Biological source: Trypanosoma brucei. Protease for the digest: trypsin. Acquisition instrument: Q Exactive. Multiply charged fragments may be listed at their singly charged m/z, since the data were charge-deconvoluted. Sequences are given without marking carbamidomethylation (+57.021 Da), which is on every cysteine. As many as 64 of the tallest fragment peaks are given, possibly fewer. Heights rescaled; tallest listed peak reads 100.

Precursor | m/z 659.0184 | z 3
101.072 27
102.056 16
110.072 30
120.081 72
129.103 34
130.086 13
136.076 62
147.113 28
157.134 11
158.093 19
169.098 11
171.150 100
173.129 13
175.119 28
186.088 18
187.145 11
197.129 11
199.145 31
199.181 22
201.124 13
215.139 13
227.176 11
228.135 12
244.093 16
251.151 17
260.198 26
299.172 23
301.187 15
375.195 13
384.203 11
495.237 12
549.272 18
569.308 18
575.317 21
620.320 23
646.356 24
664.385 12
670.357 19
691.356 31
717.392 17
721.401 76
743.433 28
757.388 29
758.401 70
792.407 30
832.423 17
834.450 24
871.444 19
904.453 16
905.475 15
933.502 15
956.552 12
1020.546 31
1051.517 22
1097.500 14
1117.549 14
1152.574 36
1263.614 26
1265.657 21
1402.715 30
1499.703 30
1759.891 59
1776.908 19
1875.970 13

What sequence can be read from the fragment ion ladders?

The neutral mass of the precursor (m/z 659.0184, 3+) is 1974.033 Da.

y ions in order from the C-terminus, measured from water plus a proton (19.018):
y1 147.113: +128.095 = K
y2 260.198: +113.085 = L/I
y(n) 569.308: +309.110 = an unassigned stretch
y(n) 670.357: +101.049 = T
y(n) 757.388: +87.031 = S
y(n) 904.453: +147.065 = F
y(n) 1051.517: +147.064 = F
y(n) 1152.574: +101.057 = T
y(n) 1265.657: +113.083 = L/I
y(n) 1402.715: +137.058 = H
y(n) 1776.908: +374.193 = an unassigned stretch
y(n) 1875.970: +99.062 = V
Interval from the last y ion to the full peptide (MH+): 99.07 = V

That gives VV[374.193 Da]HLTFFST[309.110 Da]LK; these steps do not settle the rest. L stands for leucine or isoleucine, which have the same mass.

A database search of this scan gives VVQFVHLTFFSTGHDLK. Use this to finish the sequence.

The gap of 374.193 is QFV, calculated 374.195.
The gap of 309.110 is GHD, calculated 309.107.
Total: 1974.036 Da calculated, 1974.033 Da from the precursor.

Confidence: confident
What each peak is:
101.072	imm Q
110.072	imm H
120.081	imm F
129.103	y1-H2O
130.086	y1-NH3
147.113	y1
171.150	a2
199.145	b2
260.198	y2
384.203	FVH internal
569.308	y5
670.357	y6
757.388	y7
792.407	b14-NH3++
904.453	y8
1051.517	y9
1152.574	y10
1265.657	y11
1402.715	y12
1759.891	y15-NH3
1776.908	y15
1875.970	y16